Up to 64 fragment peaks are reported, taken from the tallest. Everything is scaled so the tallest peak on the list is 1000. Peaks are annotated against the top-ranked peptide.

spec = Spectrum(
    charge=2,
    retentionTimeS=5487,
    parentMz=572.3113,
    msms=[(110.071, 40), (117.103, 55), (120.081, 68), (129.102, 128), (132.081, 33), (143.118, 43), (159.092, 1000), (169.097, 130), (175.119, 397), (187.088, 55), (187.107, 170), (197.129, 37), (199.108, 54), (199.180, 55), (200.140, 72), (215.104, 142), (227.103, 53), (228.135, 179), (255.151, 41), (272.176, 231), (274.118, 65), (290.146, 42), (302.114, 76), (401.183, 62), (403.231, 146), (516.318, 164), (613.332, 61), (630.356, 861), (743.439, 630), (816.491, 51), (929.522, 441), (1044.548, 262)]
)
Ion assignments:
159.09: immonium W
630.36: y5
743.44: y6
929.52: y7
175.12: y1
1044.55: y8
228.14: internal IN
187.11: a2
516.32: y4
403.23: y3
215.10: b2
302.11: internal DW
200.14: internal IN-CO
274.12: internal DW-CO
401.18: b3
613.33: y5-NH3
290.15: y2
Possible peptides:
* VDWINLLDR	confident, 99%
Chemical formula: C52H82N14O15
Monoisotopic mass: 1142.6084 Da
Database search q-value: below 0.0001
Species: Solanum lycopersicum
Measured neutral mass: 1142.608 Da
Residues whose order the peaks leave open: none

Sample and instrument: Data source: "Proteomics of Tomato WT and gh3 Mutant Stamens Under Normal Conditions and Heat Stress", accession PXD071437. organism=Solanum lycopersicum. Proteolysis: trypsin. Analysis was carried out on Q Exactive.